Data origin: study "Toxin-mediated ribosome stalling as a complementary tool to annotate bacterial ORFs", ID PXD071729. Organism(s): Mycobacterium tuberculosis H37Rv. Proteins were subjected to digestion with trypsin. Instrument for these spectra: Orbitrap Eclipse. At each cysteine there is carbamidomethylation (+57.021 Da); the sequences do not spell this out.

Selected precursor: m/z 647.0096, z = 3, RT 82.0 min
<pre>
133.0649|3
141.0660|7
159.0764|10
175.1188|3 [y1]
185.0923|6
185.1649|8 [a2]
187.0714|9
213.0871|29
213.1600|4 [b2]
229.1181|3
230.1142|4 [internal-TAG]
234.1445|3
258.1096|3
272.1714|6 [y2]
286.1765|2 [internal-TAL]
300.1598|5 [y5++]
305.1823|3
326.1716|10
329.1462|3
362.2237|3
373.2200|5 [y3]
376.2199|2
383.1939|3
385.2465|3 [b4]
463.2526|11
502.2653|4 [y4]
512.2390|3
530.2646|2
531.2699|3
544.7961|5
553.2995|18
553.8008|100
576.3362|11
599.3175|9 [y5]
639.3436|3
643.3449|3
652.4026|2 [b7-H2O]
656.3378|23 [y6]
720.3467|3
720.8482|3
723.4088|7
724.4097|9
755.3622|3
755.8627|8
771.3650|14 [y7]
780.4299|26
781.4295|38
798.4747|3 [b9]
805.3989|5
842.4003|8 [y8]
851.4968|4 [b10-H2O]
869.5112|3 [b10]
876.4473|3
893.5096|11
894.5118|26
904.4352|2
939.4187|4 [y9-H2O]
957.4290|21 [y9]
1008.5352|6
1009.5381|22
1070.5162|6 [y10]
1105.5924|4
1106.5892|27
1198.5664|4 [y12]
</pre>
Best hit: IVTALATAGAIDADGPETPR (0.99)
Molecular formula: C83H139N23O30
Precursor error: +0.6 ppm
Matched intensity: 24%
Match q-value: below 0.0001
From protein: Aminopeptidase N (pepN, L7N655)
Location: 697-716
Organism: Mycobacterium tuberculosis
Measured neutral mass: 1938.007 Da
Another precursor seems to contribute: GEPDLGFISAASK (2+, m/z 646.33): 187.0714: b2, 234.1445: y2, 305.1823: y3, 376.2199: y4, 463.2526: y5, 512.2390: b5, 576.3362: y6, 723.4088: y7, 780.4299: y8, 893.5096: y9, 1008.5352: y10, 1105.5924: y11